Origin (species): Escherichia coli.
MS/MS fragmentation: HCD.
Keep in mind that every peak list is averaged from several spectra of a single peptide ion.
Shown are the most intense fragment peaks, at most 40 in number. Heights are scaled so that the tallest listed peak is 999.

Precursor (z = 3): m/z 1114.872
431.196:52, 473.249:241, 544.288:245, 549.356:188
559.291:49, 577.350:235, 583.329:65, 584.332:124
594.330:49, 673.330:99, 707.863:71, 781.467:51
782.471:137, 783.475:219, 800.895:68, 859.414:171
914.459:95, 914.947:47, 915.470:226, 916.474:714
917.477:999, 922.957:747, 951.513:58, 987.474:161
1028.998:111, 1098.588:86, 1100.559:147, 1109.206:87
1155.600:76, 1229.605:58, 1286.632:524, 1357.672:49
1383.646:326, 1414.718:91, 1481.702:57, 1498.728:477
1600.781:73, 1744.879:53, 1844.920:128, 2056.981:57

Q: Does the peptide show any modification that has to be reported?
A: None to report.

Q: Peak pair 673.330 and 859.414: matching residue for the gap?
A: Observed 186.084, residue mass 186.079, matched to tryptophan (W).

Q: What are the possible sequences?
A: LIVNHPNYFGMPDPFGEKGEIQWEAPSNR - 99%

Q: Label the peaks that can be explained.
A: 431.20 -> int PFGE, 473.25 -> y4, 544.29 -> y5, 549.36 -> a5, 559.29 -> int PFGEK, 577.35 -> b5, 673.33 -> y6, 707.86 -> y12²⁺, 800.90 -> y14²⁺, 859.41 -> y7, 922.96 -> y16²⁺, 951.51 -> b8, 987.47 -> y8, 1029.00 -> b18²⁺, 1098.59 -> b9, 1100.56 -> y9, 1109.21 -> p-NH3³⁺, 1155.60 -> b10, 1229.61 -> y10, 1286.63 -> b11, 1414.72 -> y12, 1481.70 -> b13-NH3, 1498.73 -> b13, 1600.78 -> y14, 1844.92 -> y16

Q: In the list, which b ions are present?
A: b5, b8, b9, b10, b11, b13 and b18.

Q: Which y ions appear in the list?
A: y4, y5, y6, y7, y8, y9, y10, y12, y14 and y16.

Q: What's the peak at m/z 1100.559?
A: It is y9 at m/z 1100.559: the last 9 residues (IQWEAPSNR), charge 1+.